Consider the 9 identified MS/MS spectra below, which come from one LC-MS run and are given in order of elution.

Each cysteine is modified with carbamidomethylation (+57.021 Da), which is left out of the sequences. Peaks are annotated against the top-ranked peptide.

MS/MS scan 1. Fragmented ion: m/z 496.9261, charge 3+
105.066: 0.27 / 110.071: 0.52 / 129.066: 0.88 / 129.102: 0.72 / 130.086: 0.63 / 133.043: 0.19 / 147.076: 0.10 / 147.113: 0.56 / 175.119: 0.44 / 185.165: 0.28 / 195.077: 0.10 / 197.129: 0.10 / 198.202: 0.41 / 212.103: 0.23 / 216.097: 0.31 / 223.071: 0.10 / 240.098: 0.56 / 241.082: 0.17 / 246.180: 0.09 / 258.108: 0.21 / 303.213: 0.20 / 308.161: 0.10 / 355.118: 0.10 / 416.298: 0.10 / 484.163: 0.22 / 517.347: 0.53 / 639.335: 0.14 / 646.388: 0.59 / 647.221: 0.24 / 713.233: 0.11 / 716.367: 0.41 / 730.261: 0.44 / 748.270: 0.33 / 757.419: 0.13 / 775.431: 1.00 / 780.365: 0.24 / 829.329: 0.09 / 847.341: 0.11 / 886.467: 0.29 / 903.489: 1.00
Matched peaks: y1 = 175.119, b2-H2O = 240.098, b2-NH3 = 241.082, b2 = 258.108, y2 = 303.213, y3 = 416.298, y4 = 517.347, y5 = 646.388, y6-H2O = 757.419, y6 = 775.431, y7-NH3 = 886.467, y7 = 903.489
Assignment: EQISQQEETIKR - 0.99
Calculated mass: 1487.7580 Da; Intensity explained: 39%; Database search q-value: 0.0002; Protein: Paramyosin (A0A3Q0KEE5); Order not fixed by the main ion series: E1-Q2, I3-Q5

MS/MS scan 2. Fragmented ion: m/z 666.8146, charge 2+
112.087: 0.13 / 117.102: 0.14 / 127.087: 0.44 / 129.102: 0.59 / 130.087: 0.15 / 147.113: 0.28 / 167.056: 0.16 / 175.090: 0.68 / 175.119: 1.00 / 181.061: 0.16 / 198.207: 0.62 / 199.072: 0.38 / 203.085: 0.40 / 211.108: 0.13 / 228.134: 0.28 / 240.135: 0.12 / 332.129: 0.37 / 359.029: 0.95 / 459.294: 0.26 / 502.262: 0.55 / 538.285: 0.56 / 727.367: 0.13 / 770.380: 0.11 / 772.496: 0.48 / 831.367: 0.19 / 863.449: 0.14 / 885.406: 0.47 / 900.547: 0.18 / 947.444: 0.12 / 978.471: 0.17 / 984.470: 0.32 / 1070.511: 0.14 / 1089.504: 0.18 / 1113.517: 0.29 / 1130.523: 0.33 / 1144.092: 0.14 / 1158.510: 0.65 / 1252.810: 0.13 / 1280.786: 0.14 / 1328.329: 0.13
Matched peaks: immonium R-NH3 = 112.087, a2 = 175.090, y1 = 175.119, b2 = 203.085, b3 = 332.129, y4 = 502.262, y6-NH3 = 770.380, b7 = 831.367, y7-NH3 = 885.406, y8-NH3 = 984.470, y9-NH3 = 1113.517, a10 = 1130.523, b10 = 1158.510
Assignment: AMEVDERPTER - 0.90
Calculated mass: 1331.6140 Da; Intensity explained: 43%; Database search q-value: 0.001; Order not fixed by the main ion series: A1-M2, V4-R7, P8-E10

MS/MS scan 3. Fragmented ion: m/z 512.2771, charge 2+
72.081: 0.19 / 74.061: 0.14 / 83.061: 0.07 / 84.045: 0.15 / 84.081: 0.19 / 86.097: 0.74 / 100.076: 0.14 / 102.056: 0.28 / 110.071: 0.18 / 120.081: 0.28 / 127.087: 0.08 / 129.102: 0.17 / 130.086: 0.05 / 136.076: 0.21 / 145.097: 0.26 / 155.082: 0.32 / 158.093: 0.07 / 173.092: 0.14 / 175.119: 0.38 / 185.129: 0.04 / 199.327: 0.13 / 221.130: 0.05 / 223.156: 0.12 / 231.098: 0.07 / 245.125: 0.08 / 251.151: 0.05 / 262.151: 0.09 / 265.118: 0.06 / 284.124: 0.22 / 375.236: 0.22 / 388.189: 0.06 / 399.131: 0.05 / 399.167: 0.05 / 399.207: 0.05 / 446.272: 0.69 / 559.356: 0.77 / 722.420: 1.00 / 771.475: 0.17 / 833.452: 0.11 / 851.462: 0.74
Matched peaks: immonium T = 74.061, immonium E-H2O = 84.045, immonium L/I = 86.097, immonium E = 102.056, immonium Y = 136.076, a2 = 145.097, b2-H2O = 155.082, y1-NH3 = 158.093, b2 = 173.092, y1 = 175.119, internal-LA = 185.129, internal-TE = 231.098, y2-NH3 = 245.125, y2 = 262.151, b3-H2O = 284.124, y3 = 375.236, y4 = 446.272, y5 = 559.356, y6 = 722.420, y7-H2O = 833.452, y7 = 851.462
Assignment: ATEYLALSR - 0.99
Calculated mass: 1022.5397 Da; Intensity explained: 76%; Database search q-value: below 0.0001; Protein: AP-2 complex subunit alpha (A0A3Q0KHN0); Order not fixed by the main ion series: A1-T2

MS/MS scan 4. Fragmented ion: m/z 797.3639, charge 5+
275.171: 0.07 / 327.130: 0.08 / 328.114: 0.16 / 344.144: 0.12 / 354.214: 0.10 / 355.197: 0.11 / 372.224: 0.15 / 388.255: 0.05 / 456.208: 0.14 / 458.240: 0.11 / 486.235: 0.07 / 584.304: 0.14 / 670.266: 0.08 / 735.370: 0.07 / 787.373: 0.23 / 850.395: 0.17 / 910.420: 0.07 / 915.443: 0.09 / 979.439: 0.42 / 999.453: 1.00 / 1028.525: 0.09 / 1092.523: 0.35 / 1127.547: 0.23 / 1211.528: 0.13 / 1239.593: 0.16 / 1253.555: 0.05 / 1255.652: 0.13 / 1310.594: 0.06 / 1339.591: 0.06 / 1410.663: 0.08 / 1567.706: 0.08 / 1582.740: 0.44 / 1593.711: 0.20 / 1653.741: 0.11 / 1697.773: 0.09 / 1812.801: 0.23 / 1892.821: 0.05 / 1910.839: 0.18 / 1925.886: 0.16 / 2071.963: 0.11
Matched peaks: internal-DPN = 327.130, internal-DDP = 328.114, b3 = 344.144, y3-H2O = 354.214, y3-NH3 = 355.197, y3 = 372.224, internal-KPDD = 456.208, internal-PDDKK = 584.304, b6 = 670.266, y6 = 787.373, y8 = 999.453, y9 = 1127.547, b11 = 1253.555, y10 = 1255.652, y13 = 1582.740, b14 = 1653.741, y14 = 1697.773, y15 = 1812.801, b16-H2O = 1892.821, b16 = 1910.839, y16 = 1925.886
Assignment: IDDPNDKKPDDWVDEQFIDDPDDKKPDNWDQPK - 0.90
Calculated mass: 3981.7817 Da; Intensity explained: 62%; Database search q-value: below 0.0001; Order not fixed by the main ion series: I1-D3, P4-D6, K7-D11, W12-D14, E15-Q16, P21-D23, P26-D27, N28-D30, Q31-K33

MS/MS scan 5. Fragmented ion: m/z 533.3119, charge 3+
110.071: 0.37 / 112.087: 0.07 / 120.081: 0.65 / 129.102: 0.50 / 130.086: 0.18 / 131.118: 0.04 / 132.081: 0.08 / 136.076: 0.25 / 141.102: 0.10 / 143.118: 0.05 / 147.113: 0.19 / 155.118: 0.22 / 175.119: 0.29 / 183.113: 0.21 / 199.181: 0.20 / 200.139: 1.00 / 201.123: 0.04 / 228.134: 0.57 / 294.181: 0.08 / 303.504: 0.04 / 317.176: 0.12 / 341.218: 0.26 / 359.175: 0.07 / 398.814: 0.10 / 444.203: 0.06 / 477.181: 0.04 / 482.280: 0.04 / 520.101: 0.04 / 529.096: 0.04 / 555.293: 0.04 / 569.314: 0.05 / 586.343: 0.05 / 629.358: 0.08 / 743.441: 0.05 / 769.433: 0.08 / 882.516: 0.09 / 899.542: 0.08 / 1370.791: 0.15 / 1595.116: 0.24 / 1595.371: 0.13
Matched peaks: immonium R-NH3 = 112.087, y1 = 175.119, a2 = 200.139, b2 = 228.134, b3 = 341.218, internal-NLM = 359.175, y4-NH3 = 482.280, y5-NH3 = 569.314, y5 = 586.343, y11 2+ = 629.358, y7-NH3 = 769.433, y8-NH3 = 882.516, y8 = 899.542, y12 = 1370.791
Assignment: NLINLMLTVSPARR - 0.90
Calculated mass: 1596.9134 Da; Intensity explained: 42%; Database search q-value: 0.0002; Order not fixed by the main ion series: N1-L2, N4-M6, L7-V9, S10-R13

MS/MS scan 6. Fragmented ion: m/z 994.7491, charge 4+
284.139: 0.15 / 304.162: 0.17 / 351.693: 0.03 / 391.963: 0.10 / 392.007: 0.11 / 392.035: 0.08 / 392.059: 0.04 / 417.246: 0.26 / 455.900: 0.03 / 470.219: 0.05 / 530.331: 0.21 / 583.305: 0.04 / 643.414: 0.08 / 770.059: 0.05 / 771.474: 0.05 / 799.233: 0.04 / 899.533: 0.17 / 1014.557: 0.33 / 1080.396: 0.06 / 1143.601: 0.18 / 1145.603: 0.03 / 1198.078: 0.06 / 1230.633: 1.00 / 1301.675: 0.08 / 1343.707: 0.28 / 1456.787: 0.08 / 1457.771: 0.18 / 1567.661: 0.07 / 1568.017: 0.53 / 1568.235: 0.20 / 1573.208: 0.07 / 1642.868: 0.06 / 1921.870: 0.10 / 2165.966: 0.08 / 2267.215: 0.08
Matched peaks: internal-PW = 284.139, y2 = 304.162, y3 = 417.246, internal-PWW = 470.219, y4 = 530.331, internal-PWWL = 583.305, y5 = 643.414, y6 = 771.474, y7 = 899.533, y8 = 1014.557, y9 = 1143.601, y10 = 1230.633, y11 = 1343.707, y13 = 1642.868
Assignment: VATTTTAIQHHSSEIDTEQPWWLLSEDQQLLIER - 0.90
Calculated mass: 3974.9650 Da; Intensity explained: 59%; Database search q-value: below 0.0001; Order not fixed by the main ion series: V1-W21, W22-L23, E33-R34

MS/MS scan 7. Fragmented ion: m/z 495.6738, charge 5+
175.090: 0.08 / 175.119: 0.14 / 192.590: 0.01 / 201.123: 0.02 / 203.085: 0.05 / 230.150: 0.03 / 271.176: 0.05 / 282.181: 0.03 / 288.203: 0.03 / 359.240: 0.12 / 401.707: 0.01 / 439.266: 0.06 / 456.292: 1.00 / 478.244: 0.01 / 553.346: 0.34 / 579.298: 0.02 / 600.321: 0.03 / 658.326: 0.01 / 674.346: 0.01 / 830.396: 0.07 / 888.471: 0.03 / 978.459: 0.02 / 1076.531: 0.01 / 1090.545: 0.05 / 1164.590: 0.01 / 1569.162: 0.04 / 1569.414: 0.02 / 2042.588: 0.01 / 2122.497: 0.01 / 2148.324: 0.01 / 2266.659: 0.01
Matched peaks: a2 = 175.090, y1 = 175.119, b2 = 203.085, internal-TK = 230.150, y2-NH3 = 271.176, internal-PAL = 282.181, y2 = 288.203, y3 = 359.240, y4-NH3 = 439.266, y4 = 456.292, y5 = 553.346, b5 = 579.298, b7 = 830.396, b9 = 1090.545
Assignment: AMTKFNHFLGKFDLTGIPPALR - 0.90
Calculated mass: 2473.3304 Da; Intensity explained: 87%; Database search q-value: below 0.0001; Protein: Putative heat shock protein 70 (Hsp70) (G4V910); Order not fixed by the main ion series: A1-M2, T3-F5, N6-H7, F8-L9, G10-I17

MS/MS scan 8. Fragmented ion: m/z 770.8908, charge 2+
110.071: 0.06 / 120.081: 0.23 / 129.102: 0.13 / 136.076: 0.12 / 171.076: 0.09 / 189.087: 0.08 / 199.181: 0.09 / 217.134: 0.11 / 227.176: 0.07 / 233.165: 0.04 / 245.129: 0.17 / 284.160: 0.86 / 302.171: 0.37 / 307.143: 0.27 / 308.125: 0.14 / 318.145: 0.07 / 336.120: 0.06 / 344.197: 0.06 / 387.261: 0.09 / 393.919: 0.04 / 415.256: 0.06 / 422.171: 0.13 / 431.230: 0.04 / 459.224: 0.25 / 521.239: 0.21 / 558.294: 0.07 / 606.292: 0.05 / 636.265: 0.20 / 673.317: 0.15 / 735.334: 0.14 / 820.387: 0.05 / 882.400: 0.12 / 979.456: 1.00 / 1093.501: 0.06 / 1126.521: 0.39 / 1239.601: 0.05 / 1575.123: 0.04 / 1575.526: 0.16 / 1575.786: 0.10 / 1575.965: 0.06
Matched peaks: immonium F = 120.081, y1-H2O = 129.102, b2-H2O = 171.076, b2 = 189.087, internal-LI-CO = 199.181, internal-FP-CO = 217.134, internal-LI = 227.176, internal-FP = 245.129, b3-H2O = 284.160, b3 = 302.171, y2 = 307.143, internal-PFV = 344.197, a4 = 387.261, b4 = 415.256, y3 = 422.171, internal-PFVD = 459.224, y4 = 521.239, internal-PFVDV = 558.294, y5 = 636.265, internal-PFVDVD = 673.317, y6 = 735.334, y7 = 882.400, y8 = 979.456, y9 = 1126.521, y10 = 1239.601
Assignment: STLIFPFVDVDCK - 0.99
Calculated mass: 1539.7643 Da; Intensity explained: 83%; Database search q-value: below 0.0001; Order not fixed by the main ion series: S1-T2, C12-K13

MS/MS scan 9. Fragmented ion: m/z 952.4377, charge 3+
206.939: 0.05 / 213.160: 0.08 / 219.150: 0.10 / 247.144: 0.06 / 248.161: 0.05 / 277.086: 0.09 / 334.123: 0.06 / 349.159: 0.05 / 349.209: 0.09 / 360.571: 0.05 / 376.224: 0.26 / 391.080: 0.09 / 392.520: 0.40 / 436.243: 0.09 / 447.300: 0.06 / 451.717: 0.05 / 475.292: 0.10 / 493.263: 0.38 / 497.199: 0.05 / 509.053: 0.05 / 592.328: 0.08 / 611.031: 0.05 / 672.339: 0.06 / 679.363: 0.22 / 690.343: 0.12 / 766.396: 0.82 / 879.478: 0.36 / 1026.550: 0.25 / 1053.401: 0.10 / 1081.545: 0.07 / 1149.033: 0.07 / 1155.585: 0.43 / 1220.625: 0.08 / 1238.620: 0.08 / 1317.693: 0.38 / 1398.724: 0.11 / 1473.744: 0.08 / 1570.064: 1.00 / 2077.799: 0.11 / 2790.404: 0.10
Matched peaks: a2 = 219.150, b2 = 247.144, y2 = 248.161, internal-M(ox)E = 277.086, internal-WM(ox) = 334.123, y3 = 349.209, y4 = 436.243, y5 = 493.263, y6 = 592.328, b7-H2O = 672.339, y7 = 679.363, b7 = 690.343, y8 = 766.396, y9 = 879.478, y10 = 1026.550, y11 = 1155.585, y12-CH4SO = 1238.620
Assignment: FVGTDGISPNSEYWM(ox)EFLSSVGSTTK - 0.90
Calculated mass: 2854.3007 Da; Intensity explained: 49%; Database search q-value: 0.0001; Protein: Dymeclin (A0A3Q0KI24); Order not fixed by the main ion series: F1-V2, G3-I7, S8-M15, T25-K26

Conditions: The sample comes from Schistosoma mansoni. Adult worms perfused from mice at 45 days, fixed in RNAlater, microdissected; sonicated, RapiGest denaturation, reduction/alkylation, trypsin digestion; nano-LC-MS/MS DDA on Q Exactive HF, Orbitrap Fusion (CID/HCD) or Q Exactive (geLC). Sample conditions: material: esophageal fragment; time: adult, 45 days after mouse infection. Proteins were digested with trypsin.